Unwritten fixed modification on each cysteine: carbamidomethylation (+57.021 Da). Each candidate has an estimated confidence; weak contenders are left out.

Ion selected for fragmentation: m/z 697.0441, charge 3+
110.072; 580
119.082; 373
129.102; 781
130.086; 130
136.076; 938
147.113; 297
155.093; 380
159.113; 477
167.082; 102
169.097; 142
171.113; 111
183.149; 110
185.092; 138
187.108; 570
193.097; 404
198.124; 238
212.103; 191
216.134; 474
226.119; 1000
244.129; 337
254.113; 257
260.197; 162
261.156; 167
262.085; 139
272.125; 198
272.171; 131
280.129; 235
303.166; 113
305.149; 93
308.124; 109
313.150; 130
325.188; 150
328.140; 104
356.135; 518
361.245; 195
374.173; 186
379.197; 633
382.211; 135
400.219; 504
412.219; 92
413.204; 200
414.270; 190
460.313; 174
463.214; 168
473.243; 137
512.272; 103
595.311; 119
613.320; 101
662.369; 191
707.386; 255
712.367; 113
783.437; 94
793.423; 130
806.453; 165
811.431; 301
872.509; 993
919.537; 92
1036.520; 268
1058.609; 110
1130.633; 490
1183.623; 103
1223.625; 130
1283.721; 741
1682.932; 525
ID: VSGYPSSKPQSVPLSDVTLK
Estimated probability: 99%
Modified residues: none; Mass error: +0.1 ppm; Matched intensity: 57%; Bonds covered: 11 of 19; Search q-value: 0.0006
Peaks accounted for:
110.072; 580 "unassigned"
119.082; 373 "unassigned"
129.102; 781 "y1-H2O"
130.086; 130 "y1-NH3"
136.076; 938 "imm Y"
147.113; 297 "y1"
155.093; 380 "unassigned"
159.113; 477 "a2"
167.082; 102 "internal-PS-H2O"
169.097; 142 "b2-H2O"
171.113; 111 "unassigned"
183.149; 110 "unassigned"
185.092; 138 "internal-PS"
187.108; 570 "b2"
193.097; 404 "unassigned"
198.124; 238 "unassigned"
212.103; 191 "unassigned"
216.134; 474 "a3"
226.119; 1000 "b3-H2O"
244.129; 337 "b3"
254.113; 257 "internal-PSS-H2O"
260.197; 162 "y2"
261.156; 167 "unassigned"
262.085; 139 "unassigned"
272.125; 198 "internal-PSS"
272.171; 131 "unassigned"
280.129; 235 "unassigned"
303.166; 113 "internal-SSK"
305.149; 93 "unassigned"
308.124; 109 "internal-SGY"
313.150; 130 "internal-PQS"
325.188; 150 "unassigned"
328.140; 104 "unassigned"
356.135; 518 "unassigned"
361.245; 195 "y3"
374.173; 186 "unassigned"
379.197; 633 "unassigned"
382.211; 135 "unassigned"
400.219; 504 "internal-PSSK"
412.219; 92 "internal-PQSV"
413.204; 200 "internal-PLSD"
414.270; 190 "unassigned"
460.313; 174 "y4"
463.214; 168 "unassigned"
473.243; 137 "unassigned"
512.272; 103 "internal-PLSDV"
595.311; 119 "unassigned"
613.320; 101 "internal-PLSDVT"
662.369; 191 "y6"
707.386; 255 "unassigned"
712.367; 113 "unassigned"
783.437; 94 "unassigned"
793.423; 130 "unassigned"
806.453; 165 "unassigned"
811.431; 301 "unassigned"
872.509; 993 "y8"
919.537; 92 "unassigned"
1036.520; 268 "unassigned"
1058.609; 110 "y10"
1130.633; 490 "unassigned"
1183.623; 103 "unassigned"
1223.625; 130 "unassigned"
1283.721; 741 "y12"
1682.932; 525 "y16"

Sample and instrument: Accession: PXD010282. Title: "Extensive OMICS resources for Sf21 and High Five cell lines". Species in the dataset: Spodoptera frugiperda and Trichoplusia ni. Sample conditions: strain: Sf21; material: cells; extract: tryptic peptides, high pH reversed-phase prefractionated; method: MaxQuant Andromeda peak list, HCD FTMS. The digestion used trypsin. Multiply charged fragments may be listed at their singly charged m/z, since the data were charge-deconvoluted.